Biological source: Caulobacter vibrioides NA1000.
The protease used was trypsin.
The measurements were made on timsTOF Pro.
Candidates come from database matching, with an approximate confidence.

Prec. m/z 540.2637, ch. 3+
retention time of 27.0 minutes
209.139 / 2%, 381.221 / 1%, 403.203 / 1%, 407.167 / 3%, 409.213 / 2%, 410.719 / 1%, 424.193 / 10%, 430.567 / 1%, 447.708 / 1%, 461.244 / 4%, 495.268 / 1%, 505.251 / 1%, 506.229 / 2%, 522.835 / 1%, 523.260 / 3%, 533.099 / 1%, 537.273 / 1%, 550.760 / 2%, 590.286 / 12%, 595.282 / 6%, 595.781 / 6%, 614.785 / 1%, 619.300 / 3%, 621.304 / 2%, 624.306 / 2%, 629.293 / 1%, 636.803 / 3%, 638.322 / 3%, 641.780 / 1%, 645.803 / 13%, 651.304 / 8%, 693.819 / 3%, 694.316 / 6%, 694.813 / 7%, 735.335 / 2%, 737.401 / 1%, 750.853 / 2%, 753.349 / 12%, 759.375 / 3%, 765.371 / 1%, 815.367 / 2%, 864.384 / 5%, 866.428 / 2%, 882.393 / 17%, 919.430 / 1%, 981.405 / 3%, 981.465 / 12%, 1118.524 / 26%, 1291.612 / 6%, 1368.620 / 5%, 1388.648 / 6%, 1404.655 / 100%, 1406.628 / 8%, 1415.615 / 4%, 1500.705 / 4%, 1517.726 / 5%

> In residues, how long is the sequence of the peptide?
Its length is 14 residues.

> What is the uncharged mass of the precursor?
Result 1617.769 Da; calc: (m/z − 1.00728) × 3.

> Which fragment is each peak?
461.244  y4
590.286  y5 +E
753.349  y6 +Y
882.393  y7 +E
981.465  y8 +V
1118.524  y9 +H
595.282  y10^2 +A
645.803  y11^2 +T
1404.655  y12 +N
1517.726  y13 +I
759.375  y13^2
638.322  b6
866.428  b8 +VE
735.335  y6-18
864.384  y7-18
550.760  y9-18^2
636.803  y11-18^2
693.819  y12-18^2
694.316  y12-17^2
1500.705  y13-17
750.853  y13-17^2
621.304  b6-17
424.193  int(NTAH)
595.781  y10^2 M+1
694.813  y12-17^2 M+1

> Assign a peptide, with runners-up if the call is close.
TINTAHVEYETANR, 0.99

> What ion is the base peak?
Peak m/z 1404.655 -> y12: the last 12 residues (NTAHVEYETANR), charge 1+.

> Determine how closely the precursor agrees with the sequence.
The deviation from the calculated m/z of 540.2655 is -3.3 ppm.